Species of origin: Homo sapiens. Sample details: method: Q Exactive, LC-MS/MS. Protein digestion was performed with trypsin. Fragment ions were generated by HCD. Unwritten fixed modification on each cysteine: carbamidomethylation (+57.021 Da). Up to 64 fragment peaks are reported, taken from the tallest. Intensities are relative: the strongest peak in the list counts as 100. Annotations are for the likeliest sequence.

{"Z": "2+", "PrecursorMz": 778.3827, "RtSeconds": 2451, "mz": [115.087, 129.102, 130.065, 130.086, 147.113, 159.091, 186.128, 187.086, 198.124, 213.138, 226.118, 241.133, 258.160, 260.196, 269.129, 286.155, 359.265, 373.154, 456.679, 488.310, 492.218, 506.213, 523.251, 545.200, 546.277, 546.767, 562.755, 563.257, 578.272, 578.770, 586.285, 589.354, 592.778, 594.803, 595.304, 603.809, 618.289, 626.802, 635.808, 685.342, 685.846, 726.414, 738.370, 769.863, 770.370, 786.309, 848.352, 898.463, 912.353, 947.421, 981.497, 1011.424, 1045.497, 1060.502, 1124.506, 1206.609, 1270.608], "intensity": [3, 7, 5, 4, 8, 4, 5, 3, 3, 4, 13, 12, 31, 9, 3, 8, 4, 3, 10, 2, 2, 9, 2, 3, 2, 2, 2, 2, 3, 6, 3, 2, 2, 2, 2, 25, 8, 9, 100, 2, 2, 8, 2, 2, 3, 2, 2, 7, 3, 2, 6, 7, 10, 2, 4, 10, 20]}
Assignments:
y1: 147.113
y2: 260.196
y3: 359.265
y4: 488.310
y5: 589.354
y6: 726.414
y8: 898.463
y9: 1045.497
y9++: 523.251
y11: 1270.608
y11++: 635.808
y12++: 685.342
b2: 286.155
y1-H2O: 129.102
y1-NH3: 130.086
y9-CH4SO: 981.497
y10-H2O++: 578.272
y10-NH3++: 578.770
y11-CH4SO: 1206.609
y11-CH4SO++: 603.809
y11-H2O++: 626.802
a2: 258.160
precursor-NH3++: 769.863
internal PQ-CO: 198.124
internal PQ: 226.118
internal PQM(ox): 373.154
internal PQM(ox)GD: 545.200
imm W: 159.091
y12++ M+1: 685.846
precursor-NH3++ M+1: 770.370
Matches:
1. WVPQM(ox)GDHTEVLK (prob. 0.99)
Modifications: oxidation on M5
Elemental formula: C69H106N18O21S
Error: +0.5 ppm
Matched intensity: 76%
Bonds covered: 10 of 12
Protein match: Hydroxymethylglutaryl-CoA lyase, mitochondrial (HMGCL, P35914)
Residues: 81-93
Measured neutral mass: 1554.751 Da